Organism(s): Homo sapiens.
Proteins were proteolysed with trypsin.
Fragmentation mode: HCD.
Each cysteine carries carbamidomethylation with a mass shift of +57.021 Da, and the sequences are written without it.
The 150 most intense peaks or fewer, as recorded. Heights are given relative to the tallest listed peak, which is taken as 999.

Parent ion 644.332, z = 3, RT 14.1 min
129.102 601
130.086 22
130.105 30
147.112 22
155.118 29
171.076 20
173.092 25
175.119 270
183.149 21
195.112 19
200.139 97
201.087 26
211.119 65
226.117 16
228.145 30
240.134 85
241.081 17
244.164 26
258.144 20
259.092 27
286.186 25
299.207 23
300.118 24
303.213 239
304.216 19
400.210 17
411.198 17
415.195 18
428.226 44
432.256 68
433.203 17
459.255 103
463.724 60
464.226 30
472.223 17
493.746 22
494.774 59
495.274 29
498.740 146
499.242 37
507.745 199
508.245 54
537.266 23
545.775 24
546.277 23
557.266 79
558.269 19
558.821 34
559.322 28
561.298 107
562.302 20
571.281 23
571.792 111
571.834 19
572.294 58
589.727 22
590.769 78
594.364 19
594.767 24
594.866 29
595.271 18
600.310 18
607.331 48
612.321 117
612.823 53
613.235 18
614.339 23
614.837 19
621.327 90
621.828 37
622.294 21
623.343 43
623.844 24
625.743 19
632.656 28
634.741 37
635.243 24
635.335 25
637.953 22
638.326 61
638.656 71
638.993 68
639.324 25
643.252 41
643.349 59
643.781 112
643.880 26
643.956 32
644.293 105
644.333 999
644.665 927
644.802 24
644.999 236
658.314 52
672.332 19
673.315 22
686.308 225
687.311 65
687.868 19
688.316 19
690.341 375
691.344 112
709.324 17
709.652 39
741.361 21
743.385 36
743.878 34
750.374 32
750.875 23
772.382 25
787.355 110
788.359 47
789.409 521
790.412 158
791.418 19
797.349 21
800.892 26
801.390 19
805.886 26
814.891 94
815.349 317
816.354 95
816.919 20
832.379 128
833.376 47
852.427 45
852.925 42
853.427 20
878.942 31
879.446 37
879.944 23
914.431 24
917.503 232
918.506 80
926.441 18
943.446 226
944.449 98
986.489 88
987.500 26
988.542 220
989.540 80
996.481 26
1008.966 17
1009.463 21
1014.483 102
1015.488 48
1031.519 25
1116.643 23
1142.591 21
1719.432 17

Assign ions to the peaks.
int. AE-28 at 173.092, y1 at 175.119, int. KA at 200.139, int. AE at 201.087, b2-17 at 211.119, b2 at 228.145, int. EK-18 at 240.134, int. EE-18 at 241.081, int. EK at 258.144, int. EE at 259.092, y2-17 at 286.186, int. AKV at 299.207, y2 at 303.213, y2+i at 304.216, b4-17 at 411.198, b4 at 428.226, y3 at 432.256, y7^2 at 459.255, b8^2 at 472.223, y8^2 at 494.774, y8^2+i at 495.274, b9-18^2 at 498.740, b9-18^2+i at 499.242, b9^2 at 507.745, b9^2+i at 508.245, b5 at 557.266, b5+i at 558.269, y9^2 at 558.821, y9^2+i at 559.322, y4 at 561.298, y4+i at 562.302, b10^2 at 571.792, b10^2+i at 572.294, b11-18^2 at 612.321, b11-18^2+i at 612.823, y10-18^2 at 614.339, y10-18^2+i at 614.837, b11^2 at 621.327, b11^2+i at 621.828, y10^2 at 623.343, y10^2+i at 623.844, parent-18^3 at 638.326, parent-18^3+i at 638.656, parent-18^3+2i at 638.993, parent-18^3+3i at 639.324, parent^3 at 644.333, parent^3+i at 644.665, parent^3+2i at 644.999, a6 at 658.314, y5-18 at 672.332, y5-17 at 673.315, b6 at 686.308, b6+i at 687.311, y11^2 at 687.868, b6+2i at 688.316, y5 at 690.341, y5+i at 691.344, b13-18^2 at 741.361, y12-18^2 at 743.385, b13^2 at 750.374, b13^2+i at 750.875, y6-17 at 772.382, a7 at 787.355, a7+i at 788.359, y6 at 789.409, y6+i at 790.412, y6+2i at 791.418, b14-18^2 at 805.886, b14^2 at 814.891, b7 at 815.349, b7+i at 816.354, y14^2 at 852.427, y14^2+i at 852.925, y14^2+2i at 853.427, b15^2 at 878.942, b15^2+i at 879.446, b15^2+2i at 879.944, y7 at 917.503, y7+i at 918.506, b8 at 943.446, b8+i at 944.449, a9 at 986.489, a9+i at 987.500, y8 at 988.542, y8+i at 989.540, b9-18 at 996.481, b9 at 1014.483, b9+i at 1015.488, y9 at 1116.643

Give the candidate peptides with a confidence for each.
ARAEEEEKAKVEEQ[Deamidated]KR
Confidence in the match: 0.99

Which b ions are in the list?
b2, b4, b5, b6, b7, b8, b9, b10, b11, b13, b14 and b15.